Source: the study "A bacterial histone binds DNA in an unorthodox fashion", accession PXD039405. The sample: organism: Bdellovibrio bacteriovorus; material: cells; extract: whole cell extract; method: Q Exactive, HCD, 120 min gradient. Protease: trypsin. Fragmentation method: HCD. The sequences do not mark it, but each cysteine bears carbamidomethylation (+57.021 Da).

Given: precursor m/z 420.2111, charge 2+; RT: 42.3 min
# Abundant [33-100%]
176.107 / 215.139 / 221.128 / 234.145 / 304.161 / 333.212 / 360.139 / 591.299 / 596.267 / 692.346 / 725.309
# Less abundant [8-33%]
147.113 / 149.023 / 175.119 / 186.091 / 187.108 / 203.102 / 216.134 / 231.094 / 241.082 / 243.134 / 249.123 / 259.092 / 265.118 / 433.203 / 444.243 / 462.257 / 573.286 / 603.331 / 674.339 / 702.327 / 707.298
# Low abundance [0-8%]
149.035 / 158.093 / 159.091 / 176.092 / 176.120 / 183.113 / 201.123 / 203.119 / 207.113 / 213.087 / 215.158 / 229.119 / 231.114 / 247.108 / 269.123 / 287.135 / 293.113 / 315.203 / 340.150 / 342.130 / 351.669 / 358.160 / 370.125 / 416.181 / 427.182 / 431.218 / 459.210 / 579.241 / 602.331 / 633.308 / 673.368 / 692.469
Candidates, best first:
* FTEEVSK, probability 0.99
Mods: none
Formula: C37H58N8O14
Bonds covered: 6 of 6
Annotation:
692.346 y6
591.299 y5
234.145 y2
221.128 a2
360.139 internal TEE
333.212 y3
462.257 y4
259.092 internal EE
573.286 y5-18
249.123 b2
147.113 y1
216.134 y2-18
674.339 y6-18
187.108 internal VS
241.082 internal EE-18
444.243 y4-18
231.114 b2-18
342.130 internal TEE-18
340.150 internal EEV-18
459.210 internal TEEV
315.203 y3-18
358.160 internal EEV
201.123 internal EV-28
229.119 internal EV